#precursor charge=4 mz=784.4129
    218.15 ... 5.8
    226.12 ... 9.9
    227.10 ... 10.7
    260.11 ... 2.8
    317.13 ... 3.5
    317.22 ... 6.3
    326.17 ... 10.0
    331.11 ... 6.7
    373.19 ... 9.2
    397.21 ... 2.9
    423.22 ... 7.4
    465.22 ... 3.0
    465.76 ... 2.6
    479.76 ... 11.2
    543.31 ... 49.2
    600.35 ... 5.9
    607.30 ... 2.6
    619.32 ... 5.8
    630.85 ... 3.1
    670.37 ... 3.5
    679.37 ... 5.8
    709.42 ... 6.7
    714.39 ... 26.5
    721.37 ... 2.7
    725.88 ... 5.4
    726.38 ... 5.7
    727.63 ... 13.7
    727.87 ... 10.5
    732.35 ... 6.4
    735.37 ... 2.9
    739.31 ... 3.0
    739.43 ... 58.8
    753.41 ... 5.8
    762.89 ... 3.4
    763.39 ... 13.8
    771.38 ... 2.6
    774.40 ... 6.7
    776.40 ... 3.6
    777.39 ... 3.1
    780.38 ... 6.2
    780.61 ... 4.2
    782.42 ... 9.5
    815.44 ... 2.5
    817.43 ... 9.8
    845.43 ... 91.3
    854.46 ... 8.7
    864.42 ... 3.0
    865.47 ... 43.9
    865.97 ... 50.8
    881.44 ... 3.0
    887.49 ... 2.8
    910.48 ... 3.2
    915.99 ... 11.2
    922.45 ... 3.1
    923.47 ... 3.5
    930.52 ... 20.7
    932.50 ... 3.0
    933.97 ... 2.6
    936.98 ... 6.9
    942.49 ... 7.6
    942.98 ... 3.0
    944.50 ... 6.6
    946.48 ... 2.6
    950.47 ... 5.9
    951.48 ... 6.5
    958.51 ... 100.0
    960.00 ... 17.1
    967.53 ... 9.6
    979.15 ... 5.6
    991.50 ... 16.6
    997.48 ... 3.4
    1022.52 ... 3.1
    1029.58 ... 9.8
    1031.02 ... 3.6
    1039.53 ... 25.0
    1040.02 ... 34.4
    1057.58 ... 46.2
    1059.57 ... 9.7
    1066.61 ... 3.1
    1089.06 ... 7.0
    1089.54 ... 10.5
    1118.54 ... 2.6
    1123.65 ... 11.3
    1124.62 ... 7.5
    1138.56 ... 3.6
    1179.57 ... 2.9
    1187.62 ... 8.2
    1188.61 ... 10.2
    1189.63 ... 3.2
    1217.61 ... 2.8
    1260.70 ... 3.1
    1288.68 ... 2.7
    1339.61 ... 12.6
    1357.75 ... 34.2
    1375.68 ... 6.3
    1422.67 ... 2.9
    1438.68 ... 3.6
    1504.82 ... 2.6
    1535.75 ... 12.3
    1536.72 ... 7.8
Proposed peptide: AISRNTAMLVC(cam)STPQFPHGVIDPVPEVAK [confident, 99%]
Calculated monoisotopic mass: 3133.6053 Da
Bond coverage: 18 of 28
Source protein: Sphingosine-1-phosphate lyase 1 (SGPL1, O95470)
Protein positions: 275-303
Residues whose order the peaks leave open: A1-A7, P14-Q15, P23-V24, P25-E26, A28-K29
Labelled peaks:
218.15	y2+
226.12	int(PQ)
227.10	int(PE)
260.11	int(VC(cam))
317.22	y3+
326.17	int(IDP)
373.19	int(LVC(cam))
397.21	int(PEVA)
423.22	b8++
479.76	b9++
543.31	y5+
607.30	int(PQFPH)
619.32	int(PHGVID)
630.85	y12++
670.37	y13-H2O++
679.37	y13++
714.39	b7+
726.38	y20+++
739.43	y7+
817.43	a8+
845.43	b8+
854.46	y8+
865.47	y16++
865.97	y16++ iso1
915.99	y17++
930.52	a9+
958.51	b9+
967.53	y9+
997.48	b18-H2O++
1031.02	y19-NH3++
1039.53	y19++
1057.58	b10+
1066.61	y10+
1089.06	y20++
1123.65	y11+
1217.61	b11+
1260.70	y12+
1357.75	y13+
1504.82	y14+

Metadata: The sample derives from Homo sapiens. The sample: strain: U2OS; treatment: untreated; time: 0 h; extract: His10-SUMO-2 conjugate purification (denaturing). Proteolytic enzyme: trypsin. The peptide ions were fragmented by HCD.